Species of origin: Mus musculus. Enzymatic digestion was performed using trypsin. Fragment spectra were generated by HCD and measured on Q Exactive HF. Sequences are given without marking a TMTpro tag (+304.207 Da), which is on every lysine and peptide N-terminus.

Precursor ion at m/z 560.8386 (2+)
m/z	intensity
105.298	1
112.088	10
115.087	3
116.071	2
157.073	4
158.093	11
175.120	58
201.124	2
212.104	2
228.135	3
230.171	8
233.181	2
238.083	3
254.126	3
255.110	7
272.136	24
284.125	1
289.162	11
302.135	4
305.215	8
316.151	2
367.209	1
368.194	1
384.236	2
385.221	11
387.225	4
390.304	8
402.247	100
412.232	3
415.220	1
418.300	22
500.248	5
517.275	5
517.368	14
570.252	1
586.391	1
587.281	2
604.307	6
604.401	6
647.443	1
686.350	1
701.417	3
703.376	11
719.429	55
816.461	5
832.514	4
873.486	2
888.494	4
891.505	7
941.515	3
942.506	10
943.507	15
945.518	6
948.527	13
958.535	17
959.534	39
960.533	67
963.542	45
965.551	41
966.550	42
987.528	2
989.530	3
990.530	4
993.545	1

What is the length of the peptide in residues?
7 residues in total.

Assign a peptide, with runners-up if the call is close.
LVSDINR (confidence 95%)

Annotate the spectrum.
y1 (175.12); y2 (289.16); y3 (402.25); y4 (517.28); y5 (604.31); y6 (703.38); b1 (418.30); b2 (517.37); b3 (604.40); b4 (719.43); b5 (832.51); y1-NH3 (158.09); y2-NH3 (272.14); y3-H2O (384.24); y3-NH3 (385.22); y4-NH3 (500.25); y5-NH3 (587.28); y6-NH3 (686.35); b3-H2O (586.39); b4-H2O (701.42); a1 (390.30); IN internal (228.14); VSD-H2O internal (284.13); VSD internal (302.14); SDI internal (316.15); VSDI internal (415.22); immonium R-NH3 (112.09); tag ion (305.22)

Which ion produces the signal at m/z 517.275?
That's y4 at m/z 517.275, in other words the last 4 residues (DINR), charge 1+.

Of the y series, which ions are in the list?
y1, y2, y3, y4, y5 and y6.

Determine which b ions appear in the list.
b1, b2, b3, b4 and b5.

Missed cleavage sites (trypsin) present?
No site was missed.